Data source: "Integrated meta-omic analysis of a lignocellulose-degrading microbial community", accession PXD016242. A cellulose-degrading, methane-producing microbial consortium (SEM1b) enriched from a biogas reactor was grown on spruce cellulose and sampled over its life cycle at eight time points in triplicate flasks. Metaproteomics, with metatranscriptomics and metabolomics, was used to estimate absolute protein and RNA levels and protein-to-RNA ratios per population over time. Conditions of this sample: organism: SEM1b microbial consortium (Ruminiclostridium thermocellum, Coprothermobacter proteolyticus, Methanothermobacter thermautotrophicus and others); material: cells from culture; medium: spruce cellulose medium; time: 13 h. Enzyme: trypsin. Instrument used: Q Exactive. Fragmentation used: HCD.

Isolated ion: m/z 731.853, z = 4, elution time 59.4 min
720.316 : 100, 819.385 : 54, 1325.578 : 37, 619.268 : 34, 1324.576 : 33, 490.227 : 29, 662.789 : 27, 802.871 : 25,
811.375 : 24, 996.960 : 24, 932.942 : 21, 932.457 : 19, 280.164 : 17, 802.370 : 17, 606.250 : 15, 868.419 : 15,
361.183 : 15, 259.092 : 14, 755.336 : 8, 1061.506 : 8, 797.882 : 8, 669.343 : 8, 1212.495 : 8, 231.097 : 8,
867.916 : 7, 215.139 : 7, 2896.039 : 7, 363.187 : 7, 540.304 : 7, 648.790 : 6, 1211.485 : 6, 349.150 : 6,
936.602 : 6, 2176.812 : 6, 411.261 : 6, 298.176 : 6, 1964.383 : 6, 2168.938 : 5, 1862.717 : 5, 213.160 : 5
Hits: {"NSFYYHFHDIPSLIEEIVTEEADR": "99%"}
PTMs: none
Formula: C133H190N32O43
Calculated mass: 2923.3665 Da
Protein match: Regulatory protein TetR (Cthe_1478, A3DFH8)
Species: Acetivibrio thermocellus
Precursor neutral mass: 2923.383 Da
Order not shown by the fragments: N1-F3, Y4-D9, P11-L13, A22-R24
Ions assigned:
m/z 720.32: y6
m/z 819.39: y7
m/z 1325.58: b10 isotope
m/z 619.27: y5
m/z 1324.58: b10
m/z 490.23: y4
m/z 662.79: b10 2+
m/z 811.38: b13 2+
m/z 996.96: b16 2+
m/z 280.16: internal-IPS-H2O
m/z 606.25: b9 2+
m/z 868.42: b14 2+ isotope
m/z 361.18: y3
m/z 259.09: internal-EE
m/z 1061.51: y9
m/z 669.34: internal-PSLIEE
m/z 1212.50: b9 isotope
m/z 231.10: internal-TE
m/z 867.92: b14 2+
m/z 540.30: internal-PSLIE
m/z 1211.49: b9
m/z 349.15: b3
m/z 411.26: internal-IPSL
m/z 298.18: internal-IPS
m/z 213.16: internal-IV